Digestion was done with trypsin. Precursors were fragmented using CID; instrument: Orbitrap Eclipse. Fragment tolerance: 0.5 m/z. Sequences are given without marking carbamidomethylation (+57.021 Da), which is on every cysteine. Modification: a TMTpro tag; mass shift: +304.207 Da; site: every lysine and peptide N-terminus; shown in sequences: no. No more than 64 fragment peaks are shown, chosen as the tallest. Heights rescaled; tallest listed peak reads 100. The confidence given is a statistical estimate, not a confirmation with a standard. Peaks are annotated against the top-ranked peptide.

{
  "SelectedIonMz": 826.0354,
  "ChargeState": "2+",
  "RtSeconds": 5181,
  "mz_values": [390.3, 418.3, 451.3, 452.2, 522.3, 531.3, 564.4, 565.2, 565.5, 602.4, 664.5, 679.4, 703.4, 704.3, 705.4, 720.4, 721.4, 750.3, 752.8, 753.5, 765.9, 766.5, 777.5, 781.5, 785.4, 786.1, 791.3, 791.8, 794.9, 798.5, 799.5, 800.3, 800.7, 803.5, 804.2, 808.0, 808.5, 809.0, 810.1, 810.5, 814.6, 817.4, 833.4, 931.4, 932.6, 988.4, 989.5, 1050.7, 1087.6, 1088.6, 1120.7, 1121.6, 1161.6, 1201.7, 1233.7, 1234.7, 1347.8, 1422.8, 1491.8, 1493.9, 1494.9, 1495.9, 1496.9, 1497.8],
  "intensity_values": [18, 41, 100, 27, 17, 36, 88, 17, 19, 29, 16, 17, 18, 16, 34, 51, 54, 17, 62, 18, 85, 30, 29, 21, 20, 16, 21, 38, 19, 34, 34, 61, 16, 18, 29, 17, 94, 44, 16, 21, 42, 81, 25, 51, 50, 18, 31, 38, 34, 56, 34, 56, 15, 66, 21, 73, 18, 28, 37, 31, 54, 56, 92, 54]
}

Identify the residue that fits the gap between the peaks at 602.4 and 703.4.
It works out to 101.0, which fits threonine (T) (residue mass 101.0).

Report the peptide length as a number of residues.
Residues: 10.

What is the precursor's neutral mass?
Neutral mass = 2 × (m/z − 1.00728) = 1650.056 Da.

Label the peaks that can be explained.
* 451.3 = y_1+ +K
* 564.4 = y_2+ +L
* 720.4 = y_4+ +GV
* 1120.7 = y_8+
* 1233.7 = y_9+ +I
* 418.3 = b_1+ +L
* 531.3 = b_2+ +I
* 602.4 = b_3+ +A
* 703.4 = b_4+ +T
* 931.4 = b_6+ +EV
* 1087.6 = b_8+ +GV
* 390.3 = a_1+
* 452.2 = y_1+ M+1
* 565.2 = y_2+ M+1

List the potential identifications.
1) LIATEVGVLK (99%)

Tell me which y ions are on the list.
y1, y2, y4, y8 and y9.

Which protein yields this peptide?
Phosphoglycerate kinase (pgk, A0ABY3WSF7), residues 175 to 184.

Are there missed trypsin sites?
None.